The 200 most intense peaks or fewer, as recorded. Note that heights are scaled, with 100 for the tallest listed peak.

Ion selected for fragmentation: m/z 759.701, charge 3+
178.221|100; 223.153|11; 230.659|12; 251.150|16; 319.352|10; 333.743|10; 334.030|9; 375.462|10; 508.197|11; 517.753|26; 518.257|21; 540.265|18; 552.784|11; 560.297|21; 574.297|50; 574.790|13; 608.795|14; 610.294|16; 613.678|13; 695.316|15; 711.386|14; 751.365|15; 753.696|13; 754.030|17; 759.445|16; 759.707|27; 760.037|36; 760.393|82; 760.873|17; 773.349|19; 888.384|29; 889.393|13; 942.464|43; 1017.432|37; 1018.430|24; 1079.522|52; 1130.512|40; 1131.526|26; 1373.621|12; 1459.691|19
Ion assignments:
610.294  y5
888.384  y7
1017.432  y8
1130.512  y9
251.150  b2
517.753  b8++
574.297  b9++
223.153  a2
753.696  p-H2O+++
518.257  b8++ isotope
754.030  p-H2O+++ isotope
889.393  y7 isotope
1018.430  y8 isotope
Possible sequences: {"HLK[GG]STHSELLEDYYQSGR": "probable, 90%"}
Matched intensity: 33% | Bond coverage: 6 of 17 | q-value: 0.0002 | From protein: ATP-binding cassette sub-family D member 3 (ABCD3, P28288) | Protein positions: 345-362

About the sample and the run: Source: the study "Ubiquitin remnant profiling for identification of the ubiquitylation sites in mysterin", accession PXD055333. The sample was obtained from Homo sapiens. Recorded for this sample: strain: HEK293T; material: cells; genotype: mysterin RZ finger mutant (H4509A) overexpression; extract: K-ε-GG ubiquitin remnant peptide enrichment. The digest was prepared with trypsin. Fragmentation was carried out by HCD, with Orbitrap Fusion Lumos as the instrument.